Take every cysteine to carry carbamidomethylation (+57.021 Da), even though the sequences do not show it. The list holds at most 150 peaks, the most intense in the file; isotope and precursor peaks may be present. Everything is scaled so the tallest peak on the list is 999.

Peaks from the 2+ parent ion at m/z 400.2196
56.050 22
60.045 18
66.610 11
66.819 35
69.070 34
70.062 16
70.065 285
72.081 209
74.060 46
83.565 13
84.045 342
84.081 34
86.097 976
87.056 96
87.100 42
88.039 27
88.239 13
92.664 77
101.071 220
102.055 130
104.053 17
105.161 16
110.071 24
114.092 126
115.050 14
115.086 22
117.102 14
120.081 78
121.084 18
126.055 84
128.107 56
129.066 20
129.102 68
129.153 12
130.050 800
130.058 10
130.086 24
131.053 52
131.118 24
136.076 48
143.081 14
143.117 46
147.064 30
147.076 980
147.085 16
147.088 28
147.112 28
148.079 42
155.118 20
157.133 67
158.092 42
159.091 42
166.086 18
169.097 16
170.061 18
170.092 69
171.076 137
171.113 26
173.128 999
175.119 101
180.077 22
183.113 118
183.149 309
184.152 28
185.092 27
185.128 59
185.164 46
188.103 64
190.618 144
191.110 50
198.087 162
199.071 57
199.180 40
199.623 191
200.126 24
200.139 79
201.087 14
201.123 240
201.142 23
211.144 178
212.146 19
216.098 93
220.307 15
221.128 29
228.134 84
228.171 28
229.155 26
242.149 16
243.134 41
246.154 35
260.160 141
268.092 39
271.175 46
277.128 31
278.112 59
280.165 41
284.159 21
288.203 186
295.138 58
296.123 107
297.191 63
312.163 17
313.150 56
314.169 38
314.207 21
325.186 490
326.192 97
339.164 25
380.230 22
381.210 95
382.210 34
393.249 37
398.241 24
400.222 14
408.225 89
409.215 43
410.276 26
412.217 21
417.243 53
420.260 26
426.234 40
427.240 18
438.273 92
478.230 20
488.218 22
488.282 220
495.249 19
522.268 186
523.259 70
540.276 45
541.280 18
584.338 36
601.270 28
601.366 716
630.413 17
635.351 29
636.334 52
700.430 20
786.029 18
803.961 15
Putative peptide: QSPINLQ (95%)
Modifications: none
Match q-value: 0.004
Observed mass: 798.425 Da
Cleavage: one end was not made by the enzyme
Order not shown by the fragments: Q1-S2
Fragment assignments: 147.076: y1; 260.160: y2; 584.338: y5; 216.098: b2; 313.150: b3; 426.234: b4; 540.276: b5; 129.066: y1-H2O; 130.050: y1-NH3; 242.149: y2-H2O; 243.134: y2-NH3; 198.087: b2-H2O; 199.071: b2-NH3; 295.138: b3-H2O; 296.123: b3-NH3; 408.225: b4-H2O; 522.268: b5-H2O; 635.351: b6-H2O; 636.334: b6-NH3; 101.071: a1; 188.103: a2; 398.241: a4; 400.222: parent^2; 325.186: internal-PIN; 412.217: internal-SPIN; 438.273: internal-PINL; 60.045: imm(S); 70.065: imm(P); 84.045: imm(Q-NH3); 86.097: imm(L/I); 87.056: imm(N); 87.100: imm(L/I)+i; 131.053: y1-NH3+i; 326.192: internal-PIN+i; 427.240: b4+i; 541.280: b5+i

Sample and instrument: The sample was prepared from Homo sapiens. Experimental condition: material: saliva. Protein digestion was performed with trypsin. Instrument used: Q Exactive. Fragmentation used: HCD.